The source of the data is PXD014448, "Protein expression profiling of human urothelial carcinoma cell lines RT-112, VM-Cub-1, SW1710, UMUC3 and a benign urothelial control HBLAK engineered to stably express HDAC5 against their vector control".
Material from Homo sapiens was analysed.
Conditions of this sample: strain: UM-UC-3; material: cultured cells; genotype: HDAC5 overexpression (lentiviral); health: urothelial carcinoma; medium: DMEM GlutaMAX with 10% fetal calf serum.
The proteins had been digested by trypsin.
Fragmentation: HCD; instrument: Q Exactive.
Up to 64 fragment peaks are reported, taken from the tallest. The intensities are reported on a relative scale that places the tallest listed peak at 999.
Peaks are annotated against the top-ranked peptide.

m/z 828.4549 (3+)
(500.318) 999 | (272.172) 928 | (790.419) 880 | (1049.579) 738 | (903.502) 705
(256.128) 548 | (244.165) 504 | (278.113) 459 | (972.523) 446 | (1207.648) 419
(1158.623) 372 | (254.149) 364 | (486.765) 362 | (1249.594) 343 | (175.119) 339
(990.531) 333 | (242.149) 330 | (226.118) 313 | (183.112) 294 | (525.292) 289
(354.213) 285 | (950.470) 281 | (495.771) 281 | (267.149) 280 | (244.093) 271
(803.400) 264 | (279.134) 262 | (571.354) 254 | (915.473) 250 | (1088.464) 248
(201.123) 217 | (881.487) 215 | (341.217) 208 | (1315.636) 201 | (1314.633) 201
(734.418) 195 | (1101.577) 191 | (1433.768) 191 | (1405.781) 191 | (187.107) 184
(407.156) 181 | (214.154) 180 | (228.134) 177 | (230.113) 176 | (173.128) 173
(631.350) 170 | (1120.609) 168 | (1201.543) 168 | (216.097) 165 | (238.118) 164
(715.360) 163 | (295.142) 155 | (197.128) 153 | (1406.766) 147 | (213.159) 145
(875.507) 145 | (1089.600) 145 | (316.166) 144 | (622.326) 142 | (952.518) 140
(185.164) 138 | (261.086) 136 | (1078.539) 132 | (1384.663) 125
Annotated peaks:
* 500.318 = y4
* 790.419 = y15 2+
* 1049.579 = y9
* 256.128 = internal SPA
* 1207.648 = y11
* 242.149 = y4-NH3 2+
* 525.292 = y9 2+
* 354.213 = internal PQK
* 571.354 = y5
* 881.487 = y7
* 734.418 = y6
* 1120.609 = y10
* 238.118 = internal SPA-H2O
* 316.166 = internal PAF
* 952.518 = y8
Candidate: [Carbamyl]-AAPRPSPAISVSVSAPAFYAPQKK
P(correct): 0.35
Next best: other 0.65